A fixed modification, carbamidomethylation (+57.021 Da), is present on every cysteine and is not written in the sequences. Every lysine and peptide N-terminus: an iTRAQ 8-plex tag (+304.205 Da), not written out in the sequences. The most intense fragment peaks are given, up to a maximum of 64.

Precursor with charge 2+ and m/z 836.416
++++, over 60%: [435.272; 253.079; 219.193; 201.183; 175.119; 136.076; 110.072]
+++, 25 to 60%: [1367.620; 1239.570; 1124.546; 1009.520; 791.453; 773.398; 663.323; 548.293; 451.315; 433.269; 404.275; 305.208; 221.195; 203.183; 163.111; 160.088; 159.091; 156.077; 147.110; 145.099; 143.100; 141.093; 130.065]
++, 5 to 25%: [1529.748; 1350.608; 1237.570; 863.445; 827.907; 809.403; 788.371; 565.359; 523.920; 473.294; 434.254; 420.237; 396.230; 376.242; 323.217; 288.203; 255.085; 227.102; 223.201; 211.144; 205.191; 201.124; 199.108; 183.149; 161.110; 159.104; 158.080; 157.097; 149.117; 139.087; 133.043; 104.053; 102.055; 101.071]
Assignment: QDDTVMQDFLR
Probability correct: 0.99
Modified residues: only the fixed ones; Formula: C64[13C]7H114N19[15N]O24S; Calculated mass: 1670.8241 Da; Share of listed intensity explained: 28%; Precursor neutral mass: 1670.817 Da; Residues whose order the peaks leave open: T4-V5, M6-D8
Marked peaks: {"y1": 175.119, "y2": 288.203, "y3": 435.272, "y6": 809.403, "y8": 1009.520, "y9": 1124.546, "y10": 1239.570, "b1": 433.269, "b2": 548.293, "b3": 663.323, "b5": 863.445, "b8": 1237.570, "b9-NH3": 1367.620, "p-NH3²⁺": 827.907, "imm Q": 101.071, "imm M": 104.053}

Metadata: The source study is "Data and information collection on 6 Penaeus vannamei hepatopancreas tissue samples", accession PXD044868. Species of origin: Penaeus vannamei. Conditions of this sample: material: hepatopancreas; treatment: white spot syndrome virus infection; time: 12 h post infection. Proteins were digested with trypsin. Which instrument? Q Exactive HF.